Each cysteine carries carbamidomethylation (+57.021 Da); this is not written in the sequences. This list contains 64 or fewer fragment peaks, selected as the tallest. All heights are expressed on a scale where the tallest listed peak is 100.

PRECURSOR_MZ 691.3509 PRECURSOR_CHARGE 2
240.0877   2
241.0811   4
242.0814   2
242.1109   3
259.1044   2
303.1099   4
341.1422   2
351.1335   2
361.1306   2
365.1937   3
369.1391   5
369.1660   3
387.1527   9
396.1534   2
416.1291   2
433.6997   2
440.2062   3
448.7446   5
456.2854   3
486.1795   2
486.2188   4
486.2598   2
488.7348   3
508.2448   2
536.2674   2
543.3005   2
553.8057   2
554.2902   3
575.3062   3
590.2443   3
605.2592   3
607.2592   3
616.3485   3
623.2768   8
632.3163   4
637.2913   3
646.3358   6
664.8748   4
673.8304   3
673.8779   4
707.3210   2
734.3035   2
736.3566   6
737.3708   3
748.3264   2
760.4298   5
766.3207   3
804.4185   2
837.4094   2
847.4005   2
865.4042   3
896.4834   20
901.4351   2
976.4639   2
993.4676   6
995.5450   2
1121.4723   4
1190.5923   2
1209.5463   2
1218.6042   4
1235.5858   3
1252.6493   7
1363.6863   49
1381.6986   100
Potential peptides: {"EEQVHLEQEIK": "99%"}
PTMs: none | Elemental formula: C59H96N16O22 | Calculated monoisotopic mass: 1380.6885 Da | Precursor mass error: -0.9 ppm | Bonds covered: 8 of 10 | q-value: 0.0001 | From protein: Macrophage scavenger receptor types I and II (MSR1, P21757) | Residues: 231-241 | Organism: Homo sapiens | Measured neutral mass: 1380.687 Da
Peak annotations: 1381.6986 [p]; 896.4834 [y7]; 387.1527 [b3]; 623.2768 [b5]; 1252.6493 [y10]; 646.3358 [y5]; 736.3566 [b6]; 993.4676 [b8]; 369.1391 [b3-H2O]; 448.7446 [y7^2]; 241.0811 [b2-H2O]; 486.2188 [b4]; 865.4042 [b7]; 1235.5858 [b10]; 365.1937 [internal QVH]; 605.2592 [b5-H2O]; 995.5450 [y8]; 847.4005 [b7-H2O]; 837.4094 [a7]

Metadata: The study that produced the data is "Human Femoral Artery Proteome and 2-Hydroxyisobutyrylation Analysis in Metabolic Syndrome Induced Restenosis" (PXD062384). The sample under study is from Homo sapiens. Proteins were cut into peptides with trypsin. Acquisition was done on timsTOF Pro. Processing: isotope clusters collapsed and converted to charge 1; other peaks left as measured.